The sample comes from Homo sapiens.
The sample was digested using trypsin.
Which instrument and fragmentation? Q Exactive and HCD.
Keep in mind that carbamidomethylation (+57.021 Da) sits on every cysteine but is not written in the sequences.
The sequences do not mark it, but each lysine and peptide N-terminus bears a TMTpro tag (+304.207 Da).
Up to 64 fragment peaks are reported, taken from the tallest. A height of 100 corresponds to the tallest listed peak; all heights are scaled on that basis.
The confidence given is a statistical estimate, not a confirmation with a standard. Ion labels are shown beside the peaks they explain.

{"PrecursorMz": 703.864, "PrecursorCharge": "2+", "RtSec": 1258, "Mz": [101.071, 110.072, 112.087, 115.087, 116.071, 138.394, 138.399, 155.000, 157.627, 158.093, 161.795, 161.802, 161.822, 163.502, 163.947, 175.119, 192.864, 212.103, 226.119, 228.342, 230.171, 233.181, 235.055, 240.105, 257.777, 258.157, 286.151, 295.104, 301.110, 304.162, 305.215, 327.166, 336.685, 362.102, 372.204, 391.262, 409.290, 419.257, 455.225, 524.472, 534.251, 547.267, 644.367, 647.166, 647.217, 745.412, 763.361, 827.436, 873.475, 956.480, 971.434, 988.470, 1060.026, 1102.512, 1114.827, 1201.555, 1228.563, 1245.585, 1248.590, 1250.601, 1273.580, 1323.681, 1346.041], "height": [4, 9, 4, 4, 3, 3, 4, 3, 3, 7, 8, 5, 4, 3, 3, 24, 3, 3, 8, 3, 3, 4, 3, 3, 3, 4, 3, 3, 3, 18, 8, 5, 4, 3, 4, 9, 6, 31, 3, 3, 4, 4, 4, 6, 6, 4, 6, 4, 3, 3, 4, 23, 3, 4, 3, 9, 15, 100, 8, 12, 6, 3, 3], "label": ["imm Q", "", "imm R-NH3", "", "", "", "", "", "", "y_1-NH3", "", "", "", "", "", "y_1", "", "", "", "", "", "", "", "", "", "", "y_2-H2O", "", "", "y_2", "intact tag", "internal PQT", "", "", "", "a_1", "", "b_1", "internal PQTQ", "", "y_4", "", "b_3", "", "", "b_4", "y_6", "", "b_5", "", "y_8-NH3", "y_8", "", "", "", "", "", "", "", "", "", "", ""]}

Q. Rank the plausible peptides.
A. NPQTQTEER (0.99)